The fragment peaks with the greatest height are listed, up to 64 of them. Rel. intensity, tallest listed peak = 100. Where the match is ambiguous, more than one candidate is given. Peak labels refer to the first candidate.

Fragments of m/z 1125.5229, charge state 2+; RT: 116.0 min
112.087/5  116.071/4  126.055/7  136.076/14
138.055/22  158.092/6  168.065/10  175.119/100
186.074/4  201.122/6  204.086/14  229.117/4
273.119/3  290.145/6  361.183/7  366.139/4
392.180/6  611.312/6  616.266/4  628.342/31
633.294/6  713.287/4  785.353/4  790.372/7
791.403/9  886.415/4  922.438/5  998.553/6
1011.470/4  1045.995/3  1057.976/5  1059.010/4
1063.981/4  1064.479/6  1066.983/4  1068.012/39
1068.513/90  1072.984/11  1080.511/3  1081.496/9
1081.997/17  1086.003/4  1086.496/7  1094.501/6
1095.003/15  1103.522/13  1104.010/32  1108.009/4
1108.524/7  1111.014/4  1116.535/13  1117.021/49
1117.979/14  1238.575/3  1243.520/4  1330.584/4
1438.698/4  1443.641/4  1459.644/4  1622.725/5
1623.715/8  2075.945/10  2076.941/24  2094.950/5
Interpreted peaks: none
Peptide matches: unidentified
Neutral mass: 2249.031 Da

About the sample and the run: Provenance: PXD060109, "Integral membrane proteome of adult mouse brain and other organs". The analysed material came from Mus musculus. Conditions of this sample: genotype: wild type; material: bladder; extract: integral membrane fraction (carbonate-extracted); time: adult. Peptides were produced with trypsin as the protease.